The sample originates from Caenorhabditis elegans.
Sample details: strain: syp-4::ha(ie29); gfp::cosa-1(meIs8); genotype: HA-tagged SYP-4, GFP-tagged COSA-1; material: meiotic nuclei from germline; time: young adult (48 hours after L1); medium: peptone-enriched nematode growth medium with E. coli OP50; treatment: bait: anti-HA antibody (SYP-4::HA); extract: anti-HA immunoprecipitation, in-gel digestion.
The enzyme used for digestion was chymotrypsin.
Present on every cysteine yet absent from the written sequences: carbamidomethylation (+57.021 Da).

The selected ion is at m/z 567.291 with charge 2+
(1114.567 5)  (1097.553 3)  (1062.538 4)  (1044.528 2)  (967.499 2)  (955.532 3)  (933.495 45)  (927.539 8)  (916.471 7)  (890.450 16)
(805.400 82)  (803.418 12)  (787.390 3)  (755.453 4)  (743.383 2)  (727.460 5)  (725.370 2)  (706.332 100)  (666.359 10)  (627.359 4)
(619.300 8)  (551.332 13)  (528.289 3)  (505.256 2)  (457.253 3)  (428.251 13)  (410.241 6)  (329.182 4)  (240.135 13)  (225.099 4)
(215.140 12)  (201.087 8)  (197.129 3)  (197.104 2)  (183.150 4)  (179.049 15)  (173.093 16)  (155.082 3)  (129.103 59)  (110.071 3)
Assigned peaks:
mz,ion
173.09,a2
179.05,y1
201.09,b2
329.18,b3
410.24,b4-H2O
428.25,b4
457.25,int(VSNR)
505.26,y4
619.30,y5
706.33,y6
787.39,y7-H2O
805.40,y7
916.47,y8-NH3
927.54,a9
933.50,y8
955.53,b9
1044.53,y9-H2O
1062.54,y9
Peptide matches:
#1 AEKVSNRGLC | confident, 99%
Modified residues: only the fixed ones
Elemental formula: C45H80N16O16S
Calculated monoisotopic mass: 1132.5659 Da
Intensity explained: 64%
Bond coverage: 7 of 9
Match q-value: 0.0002
Organism: Caenorhabditis elegans